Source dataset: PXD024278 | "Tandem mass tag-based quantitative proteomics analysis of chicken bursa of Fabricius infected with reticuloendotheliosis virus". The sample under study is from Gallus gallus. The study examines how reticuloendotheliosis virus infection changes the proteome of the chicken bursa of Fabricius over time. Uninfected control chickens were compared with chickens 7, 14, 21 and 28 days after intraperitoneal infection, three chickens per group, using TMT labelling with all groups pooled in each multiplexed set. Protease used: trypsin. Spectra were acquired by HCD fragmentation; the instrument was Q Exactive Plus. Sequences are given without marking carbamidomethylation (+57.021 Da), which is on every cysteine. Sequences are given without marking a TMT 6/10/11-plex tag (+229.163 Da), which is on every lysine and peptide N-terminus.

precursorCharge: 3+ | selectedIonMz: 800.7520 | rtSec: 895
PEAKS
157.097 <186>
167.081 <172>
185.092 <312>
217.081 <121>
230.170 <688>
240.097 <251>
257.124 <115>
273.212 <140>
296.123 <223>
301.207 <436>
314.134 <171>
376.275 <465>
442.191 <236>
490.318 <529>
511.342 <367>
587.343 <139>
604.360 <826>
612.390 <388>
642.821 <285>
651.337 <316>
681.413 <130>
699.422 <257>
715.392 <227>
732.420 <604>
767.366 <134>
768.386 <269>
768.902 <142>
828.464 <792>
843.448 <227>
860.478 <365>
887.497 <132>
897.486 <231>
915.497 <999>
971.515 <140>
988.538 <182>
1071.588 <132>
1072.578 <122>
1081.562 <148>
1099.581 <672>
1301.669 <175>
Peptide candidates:
1) APITSESPSPSEQQQNNK 0.99
Mass error: +0.3 ppm; Bonds covered: 13 of 17; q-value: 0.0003; Source protein: Family with sequence similarity 193 member A (FAM193A, A0A8V0Z339); Residues: 1353-1370; Species: Gallus gallus; Residues whose order the peaks leave open: P2-I3, P8-S9, P10-E12
Assigned peaks:
  376.275 y1+
  490.318 y2+
  604.360 y3+
  732.420 y4+
  860.478 y5+
  988.538 y6+
  1301.669 y9+
  651.337 y9++
  301.207 b1+
  511.342 b3+
  612.390 b4+
  699.422 b5+
  828.464 b6+
  915.497 b7+
  1099.581 b9+
  715.392 y4-NH3+
  843.448 y5-NH3+
  971.515 y6-NH3+
  642.821 y9-NH3++
  681.413 b5-H2O+
  897.486 b7-H2O+
  1081.562 b9-H2O+
  273.212 a1+
  887.497 a7+
  1071.588 a9+
  157.097 int SP-CO
  167.081 int SP-H2O
  185.092 int SP
  217.081 int SE
  257.124 int QQ
  296.123 int ESP-H2O
  314.134 int ESP
  442.191 int PSEQ
  230.170 cleaved tag